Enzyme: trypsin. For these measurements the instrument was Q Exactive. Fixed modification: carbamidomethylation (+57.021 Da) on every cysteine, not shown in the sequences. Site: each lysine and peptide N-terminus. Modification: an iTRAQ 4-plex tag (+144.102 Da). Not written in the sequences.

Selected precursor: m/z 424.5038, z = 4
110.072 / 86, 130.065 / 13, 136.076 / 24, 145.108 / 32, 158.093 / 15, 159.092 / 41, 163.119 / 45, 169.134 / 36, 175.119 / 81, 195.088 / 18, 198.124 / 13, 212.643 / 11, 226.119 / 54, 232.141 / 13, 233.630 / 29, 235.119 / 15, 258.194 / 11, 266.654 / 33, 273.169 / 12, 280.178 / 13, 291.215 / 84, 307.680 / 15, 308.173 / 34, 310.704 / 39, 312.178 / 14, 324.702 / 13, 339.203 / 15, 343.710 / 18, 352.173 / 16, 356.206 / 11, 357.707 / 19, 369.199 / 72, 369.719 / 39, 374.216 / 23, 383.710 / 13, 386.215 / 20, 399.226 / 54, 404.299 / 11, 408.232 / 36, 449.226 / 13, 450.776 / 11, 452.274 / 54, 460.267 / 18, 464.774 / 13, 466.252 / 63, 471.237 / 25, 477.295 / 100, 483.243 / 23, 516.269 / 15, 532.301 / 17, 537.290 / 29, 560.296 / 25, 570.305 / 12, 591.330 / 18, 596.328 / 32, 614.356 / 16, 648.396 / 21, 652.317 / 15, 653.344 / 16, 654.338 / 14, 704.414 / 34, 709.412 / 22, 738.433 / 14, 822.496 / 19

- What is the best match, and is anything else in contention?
  IGHPVPQIILNHGR (99%)

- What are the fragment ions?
  110.07 imm H, 145.11 intact tag, 158.09 y1-NH3, 175.12 y1, 232.14 y2, 258.19 b1, 324.70 b5 2+, 339.20 int. PQI, 352.17 y3-NH3, 369.20 y3, 452.27 b3, 483.24 y4, 596.33 y5, 648.40 b5, 709.41 y6, 822.50 y7

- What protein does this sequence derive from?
  Glomulin (Glmn, Q8BZM1), residues 250 to 263.

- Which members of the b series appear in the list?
  b1, b3 and b5.